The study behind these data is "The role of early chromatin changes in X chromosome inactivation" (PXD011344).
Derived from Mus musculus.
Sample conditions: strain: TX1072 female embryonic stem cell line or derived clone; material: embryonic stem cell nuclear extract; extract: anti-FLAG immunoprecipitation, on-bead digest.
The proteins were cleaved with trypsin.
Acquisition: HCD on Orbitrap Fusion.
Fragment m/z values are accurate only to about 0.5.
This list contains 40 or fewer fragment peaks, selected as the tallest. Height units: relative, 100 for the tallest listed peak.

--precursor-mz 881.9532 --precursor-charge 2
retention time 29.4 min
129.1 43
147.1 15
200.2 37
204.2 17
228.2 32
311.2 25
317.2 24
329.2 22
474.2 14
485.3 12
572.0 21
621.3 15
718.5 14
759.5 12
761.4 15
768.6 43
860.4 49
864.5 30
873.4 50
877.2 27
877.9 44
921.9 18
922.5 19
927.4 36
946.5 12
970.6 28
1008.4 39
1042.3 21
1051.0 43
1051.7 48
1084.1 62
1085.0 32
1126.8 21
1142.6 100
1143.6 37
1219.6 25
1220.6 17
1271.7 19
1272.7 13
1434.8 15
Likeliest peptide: NLTYEPVERTQDLGK [99%]
PTMs: none; Molecular formula: C76H123N21O27; Error: +1.2 ppm; Intensity explained: 50%; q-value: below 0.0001; Organism: Mus musculus; Measured neutral mass: 1761.892 Da
Fragment matches: 129.1 [y1-H2O]; 147.1 [y1]; 200.2 [a2]; 204.2 [y2]; 228.2 [b2]; 311.2 [b3-H2O]; 317.2 [y3]; 329.2 [b3]; 474.2 [b4-H2O]; 572.0 [y10^2+]; 621.3 [b5]; 718.5 [b6]; 759.5 [y13-H2O^2+]; 768.6 [y13^2+]; 873.4 [precursor-H2O^2+]; 946.5 [y8 or b8]; 1142.6 [y10]; 1143.6 [y10 isotope]; 1271.7 [y11]; 1272.7 [y11 isotope]; 1434.8 [y12]